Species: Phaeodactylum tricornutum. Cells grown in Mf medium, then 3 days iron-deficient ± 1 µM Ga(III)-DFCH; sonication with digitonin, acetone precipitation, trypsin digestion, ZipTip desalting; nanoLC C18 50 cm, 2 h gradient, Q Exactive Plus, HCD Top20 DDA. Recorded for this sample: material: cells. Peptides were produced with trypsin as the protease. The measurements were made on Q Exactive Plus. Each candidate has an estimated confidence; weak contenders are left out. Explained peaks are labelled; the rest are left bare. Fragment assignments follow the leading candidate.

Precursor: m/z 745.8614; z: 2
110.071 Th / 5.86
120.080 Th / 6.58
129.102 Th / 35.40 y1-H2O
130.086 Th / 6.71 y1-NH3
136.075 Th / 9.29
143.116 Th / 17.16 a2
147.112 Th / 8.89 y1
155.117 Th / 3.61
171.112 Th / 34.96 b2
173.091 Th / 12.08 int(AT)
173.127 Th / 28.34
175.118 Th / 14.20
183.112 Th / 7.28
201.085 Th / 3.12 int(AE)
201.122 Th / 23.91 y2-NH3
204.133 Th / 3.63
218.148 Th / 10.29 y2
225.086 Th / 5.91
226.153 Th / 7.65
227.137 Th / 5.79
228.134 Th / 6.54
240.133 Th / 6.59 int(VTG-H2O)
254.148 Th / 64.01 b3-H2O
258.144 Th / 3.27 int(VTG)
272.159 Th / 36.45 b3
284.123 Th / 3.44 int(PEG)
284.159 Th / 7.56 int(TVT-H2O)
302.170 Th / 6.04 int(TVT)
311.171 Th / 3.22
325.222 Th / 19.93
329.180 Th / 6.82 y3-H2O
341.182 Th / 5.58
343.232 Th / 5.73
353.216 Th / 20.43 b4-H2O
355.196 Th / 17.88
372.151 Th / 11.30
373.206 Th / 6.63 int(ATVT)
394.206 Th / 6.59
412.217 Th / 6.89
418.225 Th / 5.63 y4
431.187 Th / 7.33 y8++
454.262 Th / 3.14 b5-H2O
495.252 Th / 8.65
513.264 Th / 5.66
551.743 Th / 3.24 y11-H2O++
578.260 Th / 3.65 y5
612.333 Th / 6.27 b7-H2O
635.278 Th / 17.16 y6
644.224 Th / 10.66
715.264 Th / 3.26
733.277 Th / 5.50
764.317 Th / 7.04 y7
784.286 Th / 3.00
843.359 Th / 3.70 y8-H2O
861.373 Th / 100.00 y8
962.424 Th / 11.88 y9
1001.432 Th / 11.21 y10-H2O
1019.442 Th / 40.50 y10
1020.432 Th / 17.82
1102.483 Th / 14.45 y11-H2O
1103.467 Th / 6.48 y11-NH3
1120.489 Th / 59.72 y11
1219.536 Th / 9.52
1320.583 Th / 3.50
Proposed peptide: VATVTGTPEGC[+57.0215]AEAK
How sure: 99%
Mass error: -0.0 ppm; Intensity explained: 71%; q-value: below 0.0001; Protein match: K Homology domain-containing protein (PHATRDRAFT_44729, B7FVF4); Precursor neutral mass: 1489.708 Da